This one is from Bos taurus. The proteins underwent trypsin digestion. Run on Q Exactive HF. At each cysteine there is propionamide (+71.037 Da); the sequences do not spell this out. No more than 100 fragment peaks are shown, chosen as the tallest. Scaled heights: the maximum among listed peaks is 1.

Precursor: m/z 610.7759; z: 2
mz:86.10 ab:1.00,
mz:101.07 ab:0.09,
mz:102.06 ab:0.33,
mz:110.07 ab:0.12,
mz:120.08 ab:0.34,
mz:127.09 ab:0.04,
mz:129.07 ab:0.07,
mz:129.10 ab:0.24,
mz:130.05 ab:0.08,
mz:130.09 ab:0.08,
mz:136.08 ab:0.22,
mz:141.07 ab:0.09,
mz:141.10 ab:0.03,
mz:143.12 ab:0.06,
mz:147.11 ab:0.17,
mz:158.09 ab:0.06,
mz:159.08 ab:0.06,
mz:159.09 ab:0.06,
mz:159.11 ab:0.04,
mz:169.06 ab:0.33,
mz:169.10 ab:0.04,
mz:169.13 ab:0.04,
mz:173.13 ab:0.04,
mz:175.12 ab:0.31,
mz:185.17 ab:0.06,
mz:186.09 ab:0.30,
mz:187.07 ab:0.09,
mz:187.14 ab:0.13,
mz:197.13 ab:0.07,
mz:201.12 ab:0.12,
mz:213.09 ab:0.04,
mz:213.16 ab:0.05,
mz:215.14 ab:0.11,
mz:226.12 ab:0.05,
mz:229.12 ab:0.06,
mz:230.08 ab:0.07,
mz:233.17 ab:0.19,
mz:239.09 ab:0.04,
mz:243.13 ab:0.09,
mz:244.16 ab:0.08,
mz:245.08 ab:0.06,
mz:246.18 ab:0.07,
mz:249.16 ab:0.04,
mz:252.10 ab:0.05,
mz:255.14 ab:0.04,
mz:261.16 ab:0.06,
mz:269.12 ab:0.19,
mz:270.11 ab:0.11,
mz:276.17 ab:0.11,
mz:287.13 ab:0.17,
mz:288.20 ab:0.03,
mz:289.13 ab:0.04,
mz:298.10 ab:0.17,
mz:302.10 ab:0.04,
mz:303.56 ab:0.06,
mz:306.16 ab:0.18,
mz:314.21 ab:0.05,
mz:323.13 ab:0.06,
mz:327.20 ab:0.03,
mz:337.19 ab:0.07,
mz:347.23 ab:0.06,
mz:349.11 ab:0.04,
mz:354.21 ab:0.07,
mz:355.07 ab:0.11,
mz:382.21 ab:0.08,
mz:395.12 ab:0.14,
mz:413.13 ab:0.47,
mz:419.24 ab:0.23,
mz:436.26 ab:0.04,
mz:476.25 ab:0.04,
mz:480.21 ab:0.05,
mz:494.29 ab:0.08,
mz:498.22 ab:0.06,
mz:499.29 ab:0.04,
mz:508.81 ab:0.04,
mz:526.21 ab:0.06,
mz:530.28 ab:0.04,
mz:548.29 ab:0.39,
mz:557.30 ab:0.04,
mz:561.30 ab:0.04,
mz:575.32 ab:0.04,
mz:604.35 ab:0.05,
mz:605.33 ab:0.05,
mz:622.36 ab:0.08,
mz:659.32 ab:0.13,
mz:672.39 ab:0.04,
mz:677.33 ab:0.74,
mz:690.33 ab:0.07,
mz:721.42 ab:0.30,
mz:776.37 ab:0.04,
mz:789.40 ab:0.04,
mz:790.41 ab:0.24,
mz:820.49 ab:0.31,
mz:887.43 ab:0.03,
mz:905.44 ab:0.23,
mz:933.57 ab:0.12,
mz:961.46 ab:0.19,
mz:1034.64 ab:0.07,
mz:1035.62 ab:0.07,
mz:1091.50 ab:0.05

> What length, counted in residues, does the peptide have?
The peptide is 10 residues long.

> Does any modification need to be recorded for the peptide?
No modifications to list.

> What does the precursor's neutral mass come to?
1219.537 Da, which is the difference m/z − 1.00728 multiplied by 2.

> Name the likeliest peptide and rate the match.
EGEDLEELMR
Probability: 0.99

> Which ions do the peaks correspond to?
175.12 y1, 306.16 y2, 419.24 y3, 548.29 y4, 677.33 y5, 790.41 y6, 905.44 y7, 1091.50 y9, 187.07 b2, 158.09 y1-NH3, 289.13 y2-NH3, 530.28 y4-H2O, 659.32 y5-H2O, 887.43 y7-H2O, 169.06 b2-H2O, 298.10 b3-H2O, 413.13 b4-H2O, 526.21 b5-H2O, 102.06 a1, 159.08 a2, 201.12 internal DL-CO, 215.14 internal LE-CO, 229.12 internal DL, 243.13 internal LE, 245.08 internal ED, 302.10 internal GED, 86.10 imm L/I
Further peaks fit a co-eluting peptide: GQTLVVQFTVK (2+, m/z 610.35): 147.11 y1, 186.09 b2, 246.18 y2, 287.13 b3, 347.23 y3, 494.29 y4, 499.29 b5, 622.36 y5, 721.42 y6, 820.49 y7, 933.57 y8